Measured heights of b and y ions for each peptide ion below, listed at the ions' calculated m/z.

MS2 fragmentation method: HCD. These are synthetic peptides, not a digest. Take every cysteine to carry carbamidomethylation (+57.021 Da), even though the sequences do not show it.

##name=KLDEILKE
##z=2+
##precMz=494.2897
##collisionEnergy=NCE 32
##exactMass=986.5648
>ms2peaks
148.060	39 = y(1)
242.186	54 = b(2)
276.155	100 = y(2)
357.213	21 = b(3)
389.239	36 = y(3)
502.324	11 = y(4)
599.340	68 = b(5)
631.366	11 = y(5)
712.424	75 = b(6)
746.393	46 = y(6)
840.519	11 = b(7)
859.477	39 = y(7)

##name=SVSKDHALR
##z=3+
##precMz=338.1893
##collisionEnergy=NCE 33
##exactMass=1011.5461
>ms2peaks
175.119	76 = y(1)
187.108	11 = b(2)
248.653	19 = y(4)++
288.203	20 = y(2)
306.167	11 = y(5)++
359.240	54 = y(3)
370.214	17 = y(6)++
413.730	35 = y(7)++
496.299	100 = y(4)
611.326	96 = y(5)
739.421	4 = y(6)
826.453	6 = y(7)

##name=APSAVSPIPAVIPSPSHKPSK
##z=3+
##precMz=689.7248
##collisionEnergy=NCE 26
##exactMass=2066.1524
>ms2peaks
147.113	8 = y(1)
169.097	15 = b(2)
256.129	10 = b(3)
327.166	14 = b(4)
331.198	7 = y(3)
390.722	10 = y(7)++
426.235	16 = b(5)
434.238	3 = y(8)++
459.293	2 = y(4)
482.764	44 = y(9)++
513.267	6 = b(6)
539.306	12 = y(10)++
672.885	42 = y(13)++
723.404	16 = b(8)
729.427	3 = y(14)++
777.954	25 = y(15)++
780.436	13 = y(7)
821.470	45 = y(16)++
867.468	6 = y(8)
871.004	15 = y(17)++
891.493	24 = b(10)
950.039	26 = y(19)++
964.521	100 = y(9)
990.562	34 = b(11)
1077.605	8 = y(10)
1103.646	13 = b(12)
1344.763	8 = y(13)

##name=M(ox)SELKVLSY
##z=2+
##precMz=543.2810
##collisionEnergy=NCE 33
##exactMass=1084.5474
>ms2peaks
182.081	100 = y(1)
235.075	34 = b(2)
269.113	81 = y(2)
364.117	27 = b(3)
382.197	5 = y(3)
477.201	14 = b(4)
481.266	2 = y(4)
605.296	5 = b(5)
609.361	17 = y(5)
704.365	23 = b(6)
722.445	19 = y(6)
817.449	17 = b(7)
851.487	9 = y(7)
904.481	12 = b(8)
938.519	7 = y(8)